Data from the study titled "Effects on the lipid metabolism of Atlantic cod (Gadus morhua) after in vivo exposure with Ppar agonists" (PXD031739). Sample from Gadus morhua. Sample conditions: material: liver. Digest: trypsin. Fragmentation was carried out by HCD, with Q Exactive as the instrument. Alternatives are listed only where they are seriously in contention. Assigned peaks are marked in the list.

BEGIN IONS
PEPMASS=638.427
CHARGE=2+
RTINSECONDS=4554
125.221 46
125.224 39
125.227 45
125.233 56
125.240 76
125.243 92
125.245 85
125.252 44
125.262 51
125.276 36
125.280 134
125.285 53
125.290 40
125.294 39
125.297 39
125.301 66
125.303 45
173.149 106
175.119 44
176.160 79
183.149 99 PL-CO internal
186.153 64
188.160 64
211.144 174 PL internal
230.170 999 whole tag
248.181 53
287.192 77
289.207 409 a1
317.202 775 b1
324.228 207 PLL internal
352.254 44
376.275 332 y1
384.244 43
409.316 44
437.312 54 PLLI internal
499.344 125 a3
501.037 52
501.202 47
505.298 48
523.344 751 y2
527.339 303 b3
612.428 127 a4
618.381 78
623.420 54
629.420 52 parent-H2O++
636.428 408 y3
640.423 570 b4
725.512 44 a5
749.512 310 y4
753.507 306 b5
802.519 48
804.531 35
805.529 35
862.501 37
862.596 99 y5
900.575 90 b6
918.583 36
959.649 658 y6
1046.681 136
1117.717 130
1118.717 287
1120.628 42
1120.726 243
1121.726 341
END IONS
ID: (tmt)-SPLLIFK(tmt)
Est. probability: 99%
Modified residues: a TMT 6/10/11-plex tag on the N-terminus and a TMT 6/10/11-plex tag on K7; Calculated mass: 1274.8368 Da; Bonds covered: 6 of 6; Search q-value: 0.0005; Precursor neutral mass: 1274.839 Da